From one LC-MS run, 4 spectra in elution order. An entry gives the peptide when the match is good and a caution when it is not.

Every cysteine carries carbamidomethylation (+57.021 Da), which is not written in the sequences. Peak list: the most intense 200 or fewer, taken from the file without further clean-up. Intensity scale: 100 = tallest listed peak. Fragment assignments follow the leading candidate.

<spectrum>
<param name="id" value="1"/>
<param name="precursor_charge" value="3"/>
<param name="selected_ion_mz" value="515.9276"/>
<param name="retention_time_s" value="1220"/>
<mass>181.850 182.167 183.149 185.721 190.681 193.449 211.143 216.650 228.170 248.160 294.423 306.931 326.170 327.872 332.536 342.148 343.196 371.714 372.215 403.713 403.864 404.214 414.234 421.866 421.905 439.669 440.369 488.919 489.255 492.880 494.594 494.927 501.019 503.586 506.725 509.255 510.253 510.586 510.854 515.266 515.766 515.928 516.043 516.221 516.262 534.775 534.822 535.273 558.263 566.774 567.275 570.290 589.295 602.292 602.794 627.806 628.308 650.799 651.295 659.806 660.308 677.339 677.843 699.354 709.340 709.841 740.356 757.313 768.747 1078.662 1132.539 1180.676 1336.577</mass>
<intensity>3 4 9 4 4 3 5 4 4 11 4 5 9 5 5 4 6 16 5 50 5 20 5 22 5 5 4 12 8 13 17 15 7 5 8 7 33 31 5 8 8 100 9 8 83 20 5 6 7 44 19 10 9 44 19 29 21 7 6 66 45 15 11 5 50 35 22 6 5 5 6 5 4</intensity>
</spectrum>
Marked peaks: 248.160 (y2), 403.713 (y7^2), 1132.539 (y10), 566.774 (y10^2), 602.292 (y11^2), 659.806 (y12^2), 709.340 (y13^2), 228.170 (b2), 343.196 (b3), 414.234 (b4), 740.356 (b7), 371.714 (y7-CH4SO^2), 534.775 (y10-CH4SO^2), 558.263 (y10-NH3^2), 570.290 (y11-CH4SO^2), 627.806 (y12-CH4SO^2), 650.799 (y12-H2O^2), 677.339 (y13-CH4SO^2), 211.143 (b2-NH3), 326.170 (b3-NH3), 494.594 (prec-CH4SO^3), 510.253 (prec-NH3^3), 515.928 (prec^3), 372.215 (y7-CH4SO^2 iso1), 404.214 (y7^2 iso1), 494.927 (prec-CH4SO^3 iso1), 510.586 (prec-NH3^3 iso1), 516.262 (prec^3 iso1), 535.273 (y10-CH4SO^2 iso1), 567.275 (y10^2 iso1), 602.794 (y11^2 iso1), 628.308 (y12-CH4SO^2 iso1), 651.295 (y12-H2O^2 iso1), 660.308 (y12^2 iso1), 677.843 (y13-CH4SO^2 iso1), 709.841 (y13^2 iso1)
Match: KVDAPNDSRAPM[+15.9949]TK
Conf.: 0.90
Other contenders: none in contention
Explained intensity: 79%
Residues whose order the peaks leave open: P5-D7, S8-M12, T13-K14

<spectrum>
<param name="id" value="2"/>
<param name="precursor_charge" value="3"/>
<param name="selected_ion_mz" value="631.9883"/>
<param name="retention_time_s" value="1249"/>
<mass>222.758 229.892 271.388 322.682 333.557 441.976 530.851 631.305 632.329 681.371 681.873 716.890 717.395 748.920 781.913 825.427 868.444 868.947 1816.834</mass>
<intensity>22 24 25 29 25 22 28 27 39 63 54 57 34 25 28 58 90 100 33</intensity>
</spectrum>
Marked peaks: 681.371 (y13^2), 716.890 (y14^2), 868.444 (y17^2), 681.873 (y13^2 iso1), 717.395 (y14^2 iso1), 868.947 (y17^2 iso1)
Match: SASSEATTASAKETTAKPR
Conf.: 0.60
Other contenders: none in contention

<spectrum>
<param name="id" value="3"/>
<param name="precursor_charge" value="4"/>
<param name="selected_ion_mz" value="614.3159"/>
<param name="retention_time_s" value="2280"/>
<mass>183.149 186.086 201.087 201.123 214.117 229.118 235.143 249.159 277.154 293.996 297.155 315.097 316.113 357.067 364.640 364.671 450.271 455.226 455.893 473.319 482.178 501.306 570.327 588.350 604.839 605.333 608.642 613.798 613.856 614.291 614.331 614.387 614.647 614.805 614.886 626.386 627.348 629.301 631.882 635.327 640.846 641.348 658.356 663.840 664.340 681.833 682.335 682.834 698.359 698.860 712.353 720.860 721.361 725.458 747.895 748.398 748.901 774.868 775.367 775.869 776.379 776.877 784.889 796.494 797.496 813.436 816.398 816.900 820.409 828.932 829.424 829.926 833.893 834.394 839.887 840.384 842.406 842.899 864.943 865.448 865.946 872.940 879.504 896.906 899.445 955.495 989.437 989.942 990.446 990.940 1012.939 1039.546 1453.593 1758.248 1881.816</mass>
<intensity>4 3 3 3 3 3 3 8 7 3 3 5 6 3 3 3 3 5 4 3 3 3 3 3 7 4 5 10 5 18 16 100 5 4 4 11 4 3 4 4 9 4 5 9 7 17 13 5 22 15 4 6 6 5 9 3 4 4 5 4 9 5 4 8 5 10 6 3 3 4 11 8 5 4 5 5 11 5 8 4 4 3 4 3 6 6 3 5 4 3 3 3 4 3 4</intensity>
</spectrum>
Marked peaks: 473.319 (y4), 588.350 (y5), 955.495 (y8), 635.327 (y11^2), 663.840 (y12^2), 720.860 (y13^2), 784.889 (y14^2), 842.406 (y15^2), 214.117 (b3), 658.356 (b7), 570.327 (y5-H2O), 712.353 (y13-NH3^2), 776.379 (y14-NH3^2), 833.893 (y15-NH3^2), 664.340 (y12^2 iso1), 721.361 (y13^2 iso1), 776.877 (y14-NH3^2 iso1), 834.394 (y15-NH3^2 iso1)
Match: VGGPFSLIDQNGNTVTHEDLKGR
Conf.: 0.90
Other contenders: none in contention
Explained intensity: 15%
Residues whose order the peaks leave open: V1-G3, P4-L7, N13-V15, T16-E18, L20-R23

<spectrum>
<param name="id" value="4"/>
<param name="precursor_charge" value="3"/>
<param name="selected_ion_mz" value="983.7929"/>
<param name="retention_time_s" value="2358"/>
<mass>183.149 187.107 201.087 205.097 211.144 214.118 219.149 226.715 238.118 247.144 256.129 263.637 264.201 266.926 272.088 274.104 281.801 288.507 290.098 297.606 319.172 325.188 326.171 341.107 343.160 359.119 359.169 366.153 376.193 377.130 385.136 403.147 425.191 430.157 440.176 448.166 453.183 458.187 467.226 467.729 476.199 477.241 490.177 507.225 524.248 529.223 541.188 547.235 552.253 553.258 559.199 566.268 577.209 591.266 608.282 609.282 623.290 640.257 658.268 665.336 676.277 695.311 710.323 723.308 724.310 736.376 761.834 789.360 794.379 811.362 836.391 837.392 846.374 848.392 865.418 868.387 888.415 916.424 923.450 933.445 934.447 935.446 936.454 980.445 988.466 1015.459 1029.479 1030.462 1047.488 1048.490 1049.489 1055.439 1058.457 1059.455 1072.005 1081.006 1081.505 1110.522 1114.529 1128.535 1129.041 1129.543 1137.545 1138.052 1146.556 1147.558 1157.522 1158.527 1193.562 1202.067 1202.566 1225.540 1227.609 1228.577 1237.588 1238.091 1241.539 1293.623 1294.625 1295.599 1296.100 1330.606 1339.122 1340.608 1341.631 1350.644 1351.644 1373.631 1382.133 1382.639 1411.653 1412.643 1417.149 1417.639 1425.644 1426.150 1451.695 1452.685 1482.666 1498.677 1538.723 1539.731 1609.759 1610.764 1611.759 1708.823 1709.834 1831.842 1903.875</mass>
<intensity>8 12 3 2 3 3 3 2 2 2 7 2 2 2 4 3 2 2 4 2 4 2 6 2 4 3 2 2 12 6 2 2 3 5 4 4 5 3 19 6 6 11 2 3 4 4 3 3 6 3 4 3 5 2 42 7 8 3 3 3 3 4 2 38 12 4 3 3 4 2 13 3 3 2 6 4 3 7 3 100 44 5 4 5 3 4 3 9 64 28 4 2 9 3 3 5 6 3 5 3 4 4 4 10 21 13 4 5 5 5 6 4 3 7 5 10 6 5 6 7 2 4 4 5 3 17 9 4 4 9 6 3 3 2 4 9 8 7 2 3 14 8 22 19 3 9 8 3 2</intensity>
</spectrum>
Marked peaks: 319.172 (y3), 376.193 (y4), 477.241 (y5), 608.282 (y6), 723.308 (y7), 836.391 (y8), 933.445 (y9), 467.226 (y9^2), 1047.488 (y10), 524.248 (y10^2), 1146.556 (y11), 1293.623 (y12), 1350.644 (y13), 1451.695 (y14), 1538.723 (y15), 1609.759 (y16), 1708.823 (y17), 923.450 (y18^2), 1081.006 (y21^2), 1137.545 (y22^2), 1202.067 (y23^2), 1237.588 (y24^2), 1382.133 (y27^2), 1425.644 (y28^2), 187.107 (b2), 476.199 (b5), 547.235 (b6), 676.277 (b7), 789.360 (b8), 1241.539 (b12), 1340.608 (b13), 1411.653 (b14), 1498.677 (b15), 359.169 (y4-NH3), 916.424 (y9-NH3), 1029.479 (y10-H2O), 1030.462 (y10-NH3), 1128.535 (y11-H2O), 1072.005 (y21-H2O^2), 1193.562 (y23-NH3^2), 1373.631 (y27-NH3^2), 256.129 (b3-H2O), 343.160 (b4-H2O), 458.187 (b5-H2O), 529.223 (b6-H2O), 658.268 (b7-H2O), 183.149 (internal PI-CO), 201.087 (internal AE), 205.097 (internal GF), 211.144 (internal PI), 214.118 (internal VN), 219.149 (internal FV-CO), 247.144 (internal FV), 272.088 (internal SSD-H2O), 274.104 (internal SDA), 290.098 (internal SSD), 325.188 (internal NPI), 326.171 (internal PID), 366.153 (internal NNH), 377.130 (internal SSSD), 403.147 (internal SDAE), 453.183 (internal SNNH), 467.729 (y9^2 iso1), 609.282 (y6 iso1), 724.310 (y7 iso1), 837.392 (y8 iso1), 934.447 (y9 iso1), 935.446 (y9 iso2), 936.454 (y9 iso3), 1048.490 (y10 iso1), 1049.489 (y10 iso2), 1081.505 (y21^2 iso1), 1129.543 (y11-H2O iso1), 1138.052 (y22^2 iso1), 1147.558 (y11 iso1), 1202.566 (y23^2 iso1), 1238.091 (y24^2 iso1), 1294.625 (y12 iso1), 1351.644 (y13 iso1), 1382.639 (y27^2 iso1), 1426.150 (y28^2 iso1), 1539.731 (y15 iso1), 1610.764 (y16 iso1), 1611.759 (y16 iso2), 1709.834 (y17 iso1)
Match: VSSSDAELSNNHVASTGFVNPIDMTGGSR
Conf.: 0.99
Other contenders: none in contention
Explained intensity: 79%
Residues whose order the peaks leave open: S3-D5, S9-N11, G27-R29

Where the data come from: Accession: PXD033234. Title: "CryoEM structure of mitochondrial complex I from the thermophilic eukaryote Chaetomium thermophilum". Taxon: Thermochaetoides thermophila. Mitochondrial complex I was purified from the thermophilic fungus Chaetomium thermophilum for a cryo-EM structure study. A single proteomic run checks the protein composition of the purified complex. Sample details: material: purified mitochondrial complex I. Enzyme: trypsin. Instrument: Orbitrap Fusion Lumos (fragmentation by HCD).